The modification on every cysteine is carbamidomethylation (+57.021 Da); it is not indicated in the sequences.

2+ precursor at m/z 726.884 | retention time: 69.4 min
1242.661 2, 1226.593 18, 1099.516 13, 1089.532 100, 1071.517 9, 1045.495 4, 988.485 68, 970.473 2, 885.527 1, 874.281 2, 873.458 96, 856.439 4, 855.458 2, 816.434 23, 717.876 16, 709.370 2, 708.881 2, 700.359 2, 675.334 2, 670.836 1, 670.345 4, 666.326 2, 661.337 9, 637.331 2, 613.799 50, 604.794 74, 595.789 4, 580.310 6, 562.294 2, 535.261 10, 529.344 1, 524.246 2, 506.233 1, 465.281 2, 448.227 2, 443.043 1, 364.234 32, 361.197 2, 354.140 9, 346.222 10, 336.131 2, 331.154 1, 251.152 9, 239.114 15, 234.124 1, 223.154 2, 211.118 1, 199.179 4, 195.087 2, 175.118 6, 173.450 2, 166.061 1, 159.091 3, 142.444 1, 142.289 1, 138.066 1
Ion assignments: {"175.118": "y1", "361.197": "y2", "448.227": "y3", "535.261": "y4", "816.434": "y7", "873.458": "y8", "988.485": "y9", "1089.532": "y10", "1226.593": "y11", "613.799": "y11++", "670.345": "y12++", "364.234": "b3", "465.281": "b4", "580.310": "b5", "637.331": "b6", "855.458": "y8-H2O", "856.439": "y8-NH3", "970.473": "y9-H2O", "1071.517": "y10-H2O", "604.794": "y11-H2O++", "661.337": "y12-H2O++", "346.222": "b3-H2O", "562.294": "b5-H2O", "199.179": "a2", "717.876": "p-H2O++", "211.118": "internal HT-CO", "223.154": "internal LH-CO", "239.114": "internal HT", "251.152": "internal LH", "336.131": "internal HTD-H2O", "354.140": "internal HTD", "159.091": "imm(W)"}
Putative peptide: LLHTDGPLASSWR
Probability correct: 0.99
Mods: none; Molecular formula: C65H101N19O19; Matched intensity: 92%; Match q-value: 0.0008; Neutral mass: 1451.753 Da; Termini: one end was not made by the enzyme

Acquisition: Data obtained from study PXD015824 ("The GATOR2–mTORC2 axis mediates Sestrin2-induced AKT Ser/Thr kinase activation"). Sample origin: Homo sapiens. HepG2 lysates (CHAPS buffer) Flag-bead pull-down, on-bead reduction, alkylation, trypsin digestion, C18 desalting; nano-LC on 50 cm PepMap C18, 180 min gradient; Orbitrap Fusion, data-dependent CID MS/MS, top speed. Conditions of this sample: strain: HepG2; material: cell lysate; extract: anti-Flag pull-down; time: 24 h after adenovirus. The digesting enzyme was trypsin. Run on Orbitrap Fusion, fragmented with HCD.